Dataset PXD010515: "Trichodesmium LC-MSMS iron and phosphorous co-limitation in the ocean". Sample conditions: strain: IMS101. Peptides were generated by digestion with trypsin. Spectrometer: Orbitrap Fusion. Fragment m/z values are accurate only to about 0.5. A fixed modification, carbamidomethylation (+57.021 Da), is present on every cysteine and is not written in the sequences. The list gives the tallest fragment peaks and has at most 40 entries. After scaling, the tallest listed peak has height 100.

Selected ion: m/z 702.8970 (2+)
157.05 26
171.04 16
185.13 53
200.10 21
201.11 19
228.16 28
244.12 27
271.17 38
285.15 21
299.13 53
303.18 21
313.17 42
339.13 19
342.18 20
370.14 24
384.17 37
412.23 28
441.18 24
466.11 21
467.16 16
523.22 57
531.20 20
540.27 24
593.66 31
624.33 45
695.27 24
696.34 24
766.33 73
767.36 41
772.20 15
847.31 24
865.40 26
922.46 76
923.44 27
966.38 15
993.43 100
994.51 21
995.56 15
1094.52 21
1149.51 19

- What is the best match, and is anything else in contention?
  IAAGVAGVAATGYGVK [near certain, 99%]

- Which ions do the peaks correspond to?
  303.18 [y3], 466.11 [y4], 523.22 [y5], 624.33 [y6], 695.27 [y7], 766.33 [y8], 865.40 [y9], 922.46 [y10], 993.43 [y11], 1149.51 [y13], 185.13 [b2], 313.17 [b4], 412.23 [b5], 540.27 [b7], 157.05 [a2], 228.16 [a3 or y2-18], 285.15 [a4 or y3-18], 384.17 [y8^2 or a5], 767.36 [y8 isotope], 923.44 [y10 isotope], 994.51 [y11 isotope]

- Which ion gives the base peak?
  m/z 993.43 is assigned as y11, that is, the last 11 residues (AGVAATGYGVK), charge 1+.

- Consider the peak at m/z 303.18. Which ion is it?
  Assignment for m/z 303.18: y3, i.e. the last 3 residues (GVK), charge 1+.

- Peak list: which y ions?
  y3, y4, y5, y6, y7, y8, y9, y10, y11 and y13.